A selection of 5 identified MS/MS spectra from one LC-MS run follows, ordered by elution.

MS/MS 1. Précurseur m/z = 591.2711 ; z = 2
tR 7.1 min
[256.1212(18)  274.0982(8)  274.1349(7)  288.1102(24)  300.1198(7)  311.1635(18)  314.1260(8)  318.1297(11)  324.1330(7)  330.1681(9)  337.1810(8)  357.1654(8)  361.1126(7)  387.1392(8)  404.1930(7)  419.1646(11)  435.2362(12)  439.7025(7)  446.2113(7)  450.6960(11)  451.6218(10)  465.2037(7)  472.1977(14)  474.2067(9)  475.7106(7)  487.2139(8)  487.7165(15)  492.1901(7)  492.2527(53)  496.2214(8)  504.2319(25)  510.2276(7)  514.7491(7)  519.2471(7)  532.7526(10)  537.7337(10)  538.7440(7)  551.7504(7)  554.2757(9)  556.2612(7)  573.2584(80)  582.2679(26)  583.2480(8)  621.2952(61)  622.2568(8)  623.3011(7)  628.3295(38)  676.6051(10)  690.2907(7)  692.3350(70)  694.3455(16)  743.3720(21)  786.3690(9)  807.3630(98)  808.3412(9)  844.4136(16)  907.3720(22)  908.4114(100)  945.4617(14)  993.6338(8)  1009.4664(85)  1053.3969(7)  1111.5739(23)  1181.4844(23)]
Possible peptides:
1) ATTTDAEGM[+15.9949]IR	secure
Modifications: oxidation on M9
Theoretical neutral mass: 1180.5394 Da
Bond coverage: 7 of 10
Observed mass: 1180.528 Da
Identified fragments: y3 435.2362; y4 492.2527; y5 621.2952; y6 692.3350; y7 807.3630; y7++ 404.1930; y8 908.4114; y9 1009.4664; b3 274.1349; b7 690.2907; y8-CH4SO 844.4136; y9-CH4SO 945.4617; y9-H2O++ 496.2214; b5-H2O 472.1977; parent-H2O++ 582.2679; int TTD-H2O 300.1198; int TTD 318.1297

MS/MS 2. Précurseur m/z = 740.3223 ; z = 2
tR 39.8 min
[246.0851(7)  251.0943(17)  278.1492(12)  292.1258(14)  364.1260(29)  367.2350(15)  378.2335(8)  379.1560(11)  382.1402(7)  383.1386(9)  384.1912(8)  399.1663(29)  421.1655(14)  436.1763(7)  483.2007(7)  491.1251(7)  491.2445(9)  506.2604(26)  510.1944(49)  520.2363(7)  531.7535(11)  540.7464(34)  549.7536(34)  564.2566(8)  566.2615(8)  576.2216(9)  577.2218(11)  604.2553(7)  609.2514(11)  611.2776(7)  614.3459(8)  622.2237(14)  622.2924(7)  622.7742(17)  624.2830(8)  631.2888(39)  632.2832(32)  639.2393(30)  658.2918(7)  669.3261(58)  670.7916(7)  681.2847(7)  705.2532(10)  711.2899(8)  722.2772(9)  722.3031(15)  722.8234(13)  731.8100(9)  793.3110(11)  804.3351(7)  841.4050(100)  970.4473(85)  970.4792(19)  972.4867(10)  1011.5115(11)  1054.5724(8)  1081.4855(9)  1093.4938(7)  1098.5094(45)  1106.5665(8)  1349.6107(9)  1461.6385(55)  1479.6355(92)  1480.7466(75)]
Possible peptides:
1) MSYQETAYEVMK	secure
Modifications: none
Theoretical neutral mass: 1478.6422 Da
Bond coverage: 7 of 11
Observed mass: 1478.630 Da
Identified fragments: y2 278.1492; y4 506.2604; y5 669.3261; y7 841.4050; y8 970.4473; y9 1098.5094; y9++ 549.7536; y10++ 631.2888; b3 382.1402; b4 510.1944; b5 639.2393; y9-NH3 1081.4855; y9-H2O++ 540.7464; y10-H2O++ 622.2924; y10-NH3++ 622.7742; b3-H2O 364.1260; b5-NH3 622.2237; b6-H2O 722.2772; b7-H2O 793.3110; parent-NH3++ 731.8100; parent 1479.6355; int YQ 292.1258; int SYQ 379.1560; int YQE 421.1655

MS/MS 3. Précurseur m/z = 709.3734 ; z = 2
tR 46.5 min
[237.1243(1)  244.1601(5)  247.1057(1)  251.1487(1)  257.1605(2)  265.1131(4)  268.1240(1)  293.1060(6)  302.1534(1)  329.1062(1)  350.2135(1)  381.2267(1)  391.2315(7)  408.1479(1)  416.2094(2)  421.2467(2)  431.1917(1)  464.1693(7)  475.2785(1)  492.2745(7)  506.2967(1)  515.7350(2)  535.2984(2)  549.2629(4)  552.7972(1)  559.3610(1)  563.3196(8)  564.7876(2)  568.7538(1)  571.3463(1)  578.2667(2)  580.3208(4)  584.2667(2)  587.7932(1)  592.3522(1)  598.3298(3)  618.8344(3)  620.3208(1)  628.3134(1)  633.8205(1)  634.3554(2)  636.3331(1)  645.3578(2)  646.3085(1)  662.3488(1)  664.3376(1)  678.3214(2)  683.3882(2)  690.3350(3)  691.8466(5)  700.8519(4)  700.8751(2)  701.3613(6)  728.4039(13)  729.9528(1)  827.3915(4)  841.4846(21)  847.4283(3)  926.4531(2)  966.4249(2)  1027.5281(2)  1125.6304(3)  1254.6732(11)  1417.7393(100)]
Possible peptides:
1) YENGILHVTFPK	secure
Modifications: none
Theoretical neutral mass: 1416.7402 Da
Bond coverage: 10 of 11
Observed mass: 1416.732 Da
Identified fragments: y2 244.1601; y3 391.2315; y4 492.2745; y6 728.4039; y7 841.4846; y7++ 421.2467; y9++ 506.2967; y10 1125.6304; y10++ 563.3196; y11 1254.6732; b2 293.1060; b4 464.1693; b6 690.3350; b7 827.3915; b8 926.4531; b10++ 587.7932; y11-H2O++ 618.8344; a2 265.1131; a6 662.3488; parent-NH3++ 700.8519; parent 1417.7393; int LHV 350.2135

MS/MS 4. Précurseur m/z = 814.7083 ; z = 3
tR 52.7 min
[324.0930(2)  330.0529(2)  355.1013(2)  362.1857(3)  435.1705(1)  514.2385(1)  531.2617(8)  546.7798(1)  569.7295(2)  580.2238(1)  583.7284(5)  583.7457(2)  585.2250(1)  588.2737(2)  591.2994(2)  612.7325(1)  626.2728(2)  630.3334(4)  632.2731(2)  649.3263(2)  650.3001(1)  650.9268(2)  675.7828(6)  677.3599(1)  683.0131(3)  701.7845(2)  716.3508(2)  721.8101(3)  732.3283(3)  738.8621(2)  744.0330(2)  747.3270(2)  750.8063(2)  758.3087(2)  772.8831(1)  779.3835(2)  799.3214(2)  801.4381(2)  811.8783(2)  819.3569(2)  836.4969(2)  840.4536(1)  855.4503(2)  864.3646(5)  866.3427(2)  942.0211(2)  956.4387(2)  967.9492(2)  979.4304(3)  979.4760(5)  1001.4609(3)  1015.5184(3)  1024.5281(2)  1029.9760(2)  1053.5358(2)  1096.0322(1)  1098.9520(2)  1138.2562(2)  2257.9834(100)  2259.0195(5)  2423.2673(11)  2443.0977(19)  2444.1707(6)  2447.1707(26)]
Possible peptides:
1) AIPC[+57.0215]YGTTHADYIYGEVPC[+57.0215]VR	probable
Modifications: carbamidomethylation on C4 and carbamidomethylation on C19
Theoretical neutral mass: 2441.1144 Da
Bond coverage: 6 of 20
Observed mass: 2441.103 Da
Identified fragments: y4 531.2617; y5 630.3334; y8 979.4760; y9++ 546.7798; y19 2257.9834; b9 1001.4609; b12++ 675.7828; b13++ 732.3283; b17++ 956.4387; y4-NH3 514.2385

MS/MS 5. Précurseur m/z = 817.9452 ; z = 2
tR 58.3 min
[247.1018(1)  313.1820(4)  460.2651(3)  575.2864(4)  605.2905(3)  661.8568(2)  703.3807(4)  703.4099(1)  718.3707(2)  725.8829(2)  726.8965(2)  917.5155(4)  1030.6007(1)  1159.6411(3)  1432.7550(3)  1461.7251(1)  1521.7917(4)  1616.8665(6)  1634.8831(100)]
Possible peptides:
1) LAQYELTLKDWVR	secure
Modifications: none
Theoretical neutral mass: 1633.8828 Da
Bond coverage: 9 of 12
Observed mass: 1633.876 Da
Identified fragments: y3 460.2651; y4 575.2864; y5 703.3807; y7 917.5155; y8 1030.6007; y9 1159.6411; y10++ 661.8568; y11++ 725.8829; y12 1521.7917; b3 313.1820; b5 605.2905; b6 718.3707; y11-H2O 1432.7550; parent 1634.8831

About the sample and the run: Proteolysis was carried out with trypsin.